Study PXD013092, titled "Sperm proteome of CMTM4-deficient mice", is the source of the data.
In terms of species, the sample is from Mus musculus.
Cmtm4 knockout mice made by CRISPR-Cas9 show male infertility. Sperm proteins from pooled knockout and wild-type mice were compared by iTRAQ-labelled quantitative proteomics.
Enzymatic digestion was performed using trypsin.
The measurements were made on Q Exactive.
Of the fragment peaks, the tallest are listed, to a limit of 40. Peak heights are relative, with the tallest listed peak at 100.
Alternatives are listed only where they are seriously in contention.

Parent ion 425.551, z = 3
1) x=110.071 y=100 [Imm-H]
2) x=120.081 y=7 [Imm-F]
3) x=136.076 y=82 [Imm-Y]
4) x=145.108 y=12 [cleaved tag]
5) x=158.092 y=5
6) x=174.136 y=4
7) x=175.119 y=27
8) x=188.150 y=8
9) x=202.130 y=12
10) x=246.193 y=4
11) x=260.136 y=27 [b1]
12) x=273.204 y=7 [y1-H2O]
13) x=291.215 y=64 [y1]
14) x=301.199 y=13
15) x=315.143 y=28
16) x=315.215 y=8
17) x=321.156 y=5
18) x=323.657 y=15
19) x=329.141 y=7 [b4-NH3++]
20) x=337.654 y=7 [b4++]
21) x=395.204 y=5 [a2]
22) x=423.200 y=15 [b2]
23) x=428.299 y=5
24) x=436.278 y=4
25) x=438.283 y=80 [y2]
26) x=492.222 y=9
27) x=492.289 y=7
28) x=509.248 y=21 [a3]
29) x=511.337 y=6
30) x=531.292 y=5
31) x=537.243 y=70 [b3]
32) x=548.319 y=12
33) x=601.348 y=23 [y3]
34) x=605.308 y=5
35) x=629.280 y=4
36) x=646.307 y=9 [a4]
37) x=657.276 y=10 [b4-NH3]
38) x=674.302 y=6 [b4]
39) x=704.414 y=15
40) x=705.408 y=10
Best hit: (+144.10)-DYNHYFK(+144.10) [almost certain, 99%]
Chemical formula: C55[13C]6H83N13[15N]2O15
Calculated monoisotopic mass: 1273.6335 Da
Bond coverage: 6 of 6
Source protein: Keratin, type I cytoskeletal 19 (Krt19, P19001)
Location: 129-135
Taxon: Mus musculus
Observed mass: 1273.631 Da